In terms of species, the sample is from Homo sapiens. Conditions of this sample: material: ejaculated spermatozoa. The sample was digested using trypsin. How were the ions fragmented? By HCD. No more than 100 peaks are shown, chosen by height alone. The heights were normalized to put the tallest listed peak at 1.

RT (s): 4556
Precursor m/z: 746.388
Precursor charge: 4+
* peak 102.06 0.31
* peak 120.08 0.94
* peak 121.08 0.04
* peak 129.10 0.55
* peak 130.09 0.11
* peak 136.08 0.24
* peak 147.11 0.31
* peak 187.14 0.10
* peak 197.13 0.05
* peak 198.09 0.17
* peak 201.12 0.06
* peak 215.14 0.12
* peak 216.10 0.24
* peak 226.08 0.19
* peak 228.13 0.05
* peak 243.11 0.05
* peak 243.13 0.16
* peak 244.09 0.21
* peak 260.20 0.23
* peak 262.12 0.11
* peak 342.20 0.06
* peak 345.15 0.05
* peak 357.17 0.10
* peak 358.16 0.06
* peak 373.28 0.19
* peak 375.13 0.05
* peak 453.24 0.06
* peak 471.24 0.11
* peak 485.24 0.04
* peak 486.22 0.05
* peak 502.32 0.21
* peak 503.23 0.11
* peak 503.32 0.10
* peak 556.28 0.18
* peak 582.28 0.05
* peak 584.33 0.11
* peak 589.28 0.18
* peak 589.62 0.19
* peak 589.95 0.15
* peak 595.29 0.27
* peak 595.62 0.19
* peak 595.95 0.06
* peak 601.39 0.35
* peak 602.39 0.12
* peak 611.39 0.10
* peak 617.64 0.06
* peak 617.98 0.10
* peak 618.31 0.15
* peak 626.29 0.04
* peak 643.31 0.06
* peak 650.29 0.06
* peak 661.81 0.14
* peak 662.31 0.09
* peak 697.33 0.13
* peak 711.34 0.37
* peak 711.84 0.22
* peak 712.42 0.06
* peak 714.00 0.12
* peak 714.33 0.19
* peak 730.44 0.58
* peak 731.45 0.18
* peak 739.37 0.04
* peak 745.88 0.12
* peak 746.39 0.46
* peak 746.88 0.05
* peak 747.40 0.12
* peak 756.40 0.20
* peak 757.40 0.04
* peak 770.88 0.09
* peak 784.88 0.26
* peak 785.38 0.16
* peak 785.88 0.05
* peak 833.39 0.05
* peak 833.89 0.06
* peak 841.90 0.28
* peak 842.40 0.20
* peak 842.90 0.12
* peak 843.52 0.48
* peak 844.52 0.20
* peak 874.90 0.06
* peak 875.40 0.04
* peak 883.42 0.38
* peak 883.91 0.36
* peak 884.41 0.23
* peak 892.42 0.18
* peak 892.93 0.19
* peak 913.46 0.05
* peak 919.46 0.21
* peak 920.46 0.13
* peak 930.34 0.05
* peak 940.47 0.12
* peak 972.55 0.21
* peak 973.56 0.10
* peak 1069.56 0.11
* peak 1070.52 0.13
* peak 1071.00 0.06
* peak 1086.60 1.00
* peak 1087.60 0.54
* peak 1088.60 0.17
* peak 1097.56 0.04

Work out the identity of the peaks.
147.11  y_1 +K
260.20  y_2 +L
373.28  y_3 +L
187.14  y_3^2+
502.32  y_4 +E
601.39  y_5 +V
730.44  y_6 +E
843.52  y_7 +L
972.55  y_8 +E
1086.60  y_9 +N
485.24  b_4
556.28  b_5 +A
643.31  b_6 +S
756.40  b_7 +L
919.46  b_8 +Y
661.81  b_11^2+ +KDC[Carbamidomethyl]
711.34  b_12^2+ +V
784.88  b_13^2+ +F
841.90  b_14^2+ +N
892.42  b_15^2+ +T
595.29  b_15^3+
1070.52  b_18^2+ +LNE
714.00  b_18^3+
129.10  y_1-H2O
130.09  y_1-NH3
712.42  y_6-H2O
1069.56  y_9-NH3
626.29  b_6-NH3
739.37  b_7-NH3
833.39  b_14-NH3^2+
883.42  b_15-H2O^2+
940.47  b_16-NH3^2+
197.13  int TL-H2O
198.09  int NT-H2O
201.12  int SL
215.14  int TL
216.10  int NT
226.08  int NE-H2O
228.13  int LN
243.11  int NQ
243.13  int EL
244.09  int NE
262.12  int FN
342.20  int LEV
357.17  int LNE
358.16  int EVE
375.13  int DC[Carbamidomethyl]V
471.24  int ELEV
486.22  int NELE
503.23  int KDC[Carbamidomethyl]V
102.06  imm(E)
120.08  imm(F)
136.08  imm(Y)
121.08  imm(F) M+1
503.32  y_4 M+1
595.62  b_15^3+ M+1
595.95  b_15^3+ M+2
602.39  y_5 M+1
662.31  b_11^2+ M+1
711.84  b_12^2+ M+1
714.33  b_18^3+ M+1
731.45  y_6 M+1
785.38  b_13^2+ M+1
785.88  b_13^2+ M+2
833.89  b_14-NH3^2+ M+1
842.40  b_14^2+ M+1
842.90  b_14^2+ M+2
844.52  y_7 M+1
892.93  b_15^2+ M+1
920.46  b_8 M+1
973.56  y_8 M+1
1087.60  y_9 M+1

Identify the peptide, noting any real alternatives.
KNQNASLYKDC[Carbamidomethyl]VFNTLNELEVELLK [99%]